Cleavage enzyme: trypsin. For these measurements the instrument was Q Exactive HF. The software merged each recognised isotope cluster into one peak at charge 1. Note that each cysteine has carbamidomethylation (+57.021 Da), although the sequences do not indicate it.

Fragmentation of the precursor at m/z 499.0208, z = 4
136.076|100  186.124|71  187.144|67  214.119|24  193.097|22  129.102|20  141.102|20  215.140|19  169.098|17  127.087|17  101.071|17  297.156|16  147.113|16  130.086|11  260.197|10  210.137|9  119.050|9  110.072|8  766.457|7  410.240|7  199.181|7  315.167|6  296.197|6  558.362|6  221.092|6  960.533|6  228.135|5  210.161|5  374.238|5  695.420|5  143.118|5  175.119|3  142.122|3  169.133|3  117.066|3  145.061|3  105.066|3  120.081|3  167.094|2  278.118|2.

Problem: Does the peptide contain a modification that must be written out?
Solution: No, there is none to report.

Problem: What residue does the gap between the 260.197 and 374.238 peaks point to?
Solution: The gap is 114.041, which matches asparagine (N), residue mass 114.043.

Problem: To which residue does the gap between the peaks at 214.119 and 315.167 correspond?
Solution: Measured gap 101.048 versus residue mass 101.048: a match to threonine (T).

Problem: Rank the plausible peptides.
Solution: NVTIIGYGSQGHAHALNLK (firm, 99%)

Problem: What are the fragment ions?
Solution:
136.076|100[Imm-Y]  186.124|71[a2]  187.144|67[internal TI-CO]  214.119|24[b2]  193.097|22[internal GY-CO]  129.102|20[y1-H2O]  141.102|20[unassigned]  215.140|19[internal TI]  169.098|17[unassigned]  127.087|17[unassigned]  101.071|17[Imm-Q]  297.156|16[b3-H2O]  147.113|16[y1]  130.086|11[y1-NH3]  260.197|10[y2]  210.137|9[unassigned]  119.050|9[unassigned]  110.072|8[Imm-H]  766.457|7[y7]  410.240|7[b4-H2O]  199.181|7[unassigned]  315.167|6[b3]  296.197|6[unassigned]  558.362|6[y5]  221.092|6[internal GY]  960.533|6[y9]  228.135|5[internal LN]  210.161|5[unassigned]  374.238|5[y3]  695.420|5[y6]  143.118|5[unassigned]  175.119|3[unassigned]  142.122|3[unassigned]  169.133|3[unassigned]  117.066|3[internal GS-CO]  145.061|3[internal GS]  105.066|3[unassigned]  120.081|3[unassigned]  167.094|2[unassigned]  278.118|2[unassigned].